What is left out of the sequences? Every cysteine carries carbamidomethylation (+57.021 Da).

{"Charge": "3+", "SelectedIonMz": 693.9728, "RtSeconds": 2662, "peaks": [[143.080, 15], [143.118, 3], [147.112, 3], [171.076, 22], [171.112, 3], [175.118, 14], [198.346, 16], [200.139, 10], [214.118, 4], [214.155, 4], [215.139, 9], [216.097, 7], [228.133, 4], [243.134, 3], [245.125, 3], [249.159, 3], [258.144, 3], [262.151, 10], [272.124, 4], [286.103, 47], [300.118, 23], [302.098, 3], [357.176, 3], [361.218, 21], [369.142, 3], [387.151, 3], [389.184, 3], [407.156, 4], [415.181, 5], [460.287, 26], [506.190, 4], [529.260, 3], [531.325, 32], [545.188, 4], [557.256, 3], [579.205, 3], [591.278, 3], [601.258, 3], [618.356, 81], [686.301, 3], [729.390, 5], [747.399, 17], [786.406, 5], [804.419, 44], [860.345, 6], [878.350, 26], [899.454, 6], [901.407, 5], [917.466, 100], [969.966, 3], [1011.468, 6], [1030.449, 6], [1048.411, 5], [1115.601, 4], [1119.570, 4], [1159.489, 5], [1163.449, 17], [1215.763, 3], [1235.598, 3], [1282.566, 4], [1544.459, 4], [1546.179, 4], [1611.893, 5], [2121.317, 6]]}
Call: IGEDGFSGDP[+15.9949]GDP[+15.9949]GESAVVSR
Confidence in the match: 70%
Could also be: something else, probability 30%
Neutral mass: 2078.897 Da
Fragment matches: 917.47 = y9 | 618.36 = y6 | 286.10 = internal GDP[+15.9949] | 804.42 = y8 | 531.33 = y5 | 460.29 = y4 | 878.35 = b9 | 300.12 = internal P[+15.9949]GE | 171.08 = internal P[+15.9949]G | 361.22 = y3 | 747.40 = y7 | 1163.45 = b12 | 143.08 = internal P[+15.9949]G-CO | 175.12 = y1 | 262.15 = y2 | 899.45 = y9-H2O | 860.35 = b9-H2O | 729.39 = y7-H2O | 415.18 = b4 | 1048.41 = b11 | 786.41 = y8-H2O | 407.16 = internal DGFS | 557.26 = internal P[+15.9949]GESAV | 258.14 = internal SAV | 387.15 = internal P[+15.9949]GES | 245.13 = y2-NH3 | 143.12 = a2 | 601.26 = b6-H2O | 302.10 = internal GED | 171.11 = b2

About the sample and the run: Origin (species): Schistosoma mansoni. Experimental condition: material: esophageal fragment of adult worm; time: adult, 45 days after mouse infection. Protease used: trypsin. Mass spectrometer: Q Exactive HF.